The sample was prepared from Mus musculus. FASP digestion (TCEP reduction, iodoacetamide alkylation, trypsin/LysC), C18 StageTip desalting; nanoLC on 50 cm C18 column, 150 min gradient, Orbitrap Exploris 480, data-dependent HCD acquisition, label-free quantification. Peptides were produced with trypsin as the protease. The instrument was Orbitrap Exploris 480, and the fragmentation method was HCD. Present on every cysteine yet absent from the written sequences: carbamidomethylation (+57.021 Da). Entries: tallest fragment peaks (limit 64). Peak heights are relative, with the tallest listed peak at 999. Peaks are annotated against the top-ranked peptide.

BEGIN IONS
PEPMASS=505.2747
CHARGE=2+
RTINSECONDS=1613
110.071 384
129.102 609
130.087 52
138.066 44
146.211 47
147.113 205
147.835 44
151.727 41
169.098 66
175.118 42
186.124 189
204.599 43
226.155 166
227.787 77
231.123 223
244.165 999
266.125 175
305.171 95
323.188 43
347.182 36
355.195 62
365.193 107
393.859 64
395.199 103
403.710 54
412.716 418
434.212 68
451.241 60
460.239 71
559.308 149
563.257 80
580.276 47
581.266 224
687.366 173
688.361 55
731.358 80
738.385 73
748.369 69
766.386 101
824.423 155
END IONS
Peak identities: 147.113: y1+, 244.165: y2+, 460.239: y4+, 559.308: y5+, 687.366: y6+, 824.423: y7+, 412.716: y7++, 186.124: b2+, 451.241: b4+, 766.386: b7+, 129.102: y1-H2O+, 130.087: y1-NH3+, 226.155: y2-H2O+, 355.195: y3-H2O+, 403.710: y7-H2O++, 169.098: b2-NH3+, 305.171: b3-H2O+, 434.212: b4-NH3+, 748.369: b7-H2O+, 738.385: a7+, 266.125: int HQ, 365.193: int HQV, 110.071: imm H
Potential peptides:
  GKHQVSEPK (secure)
Modified residues: none
Theoretical neutral mass: 1008.5352 Da
Backbone bonds with an ion: 6 of 8
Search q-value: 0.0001
Protein: DNA (cytosine-5)-methyltransferase 1 (Dnmt1, P13864)
Residues: 1123-1131
Neutral mass: 1008.535 Da
Residues whose order the peaks leave open: G1-K2, S6-E7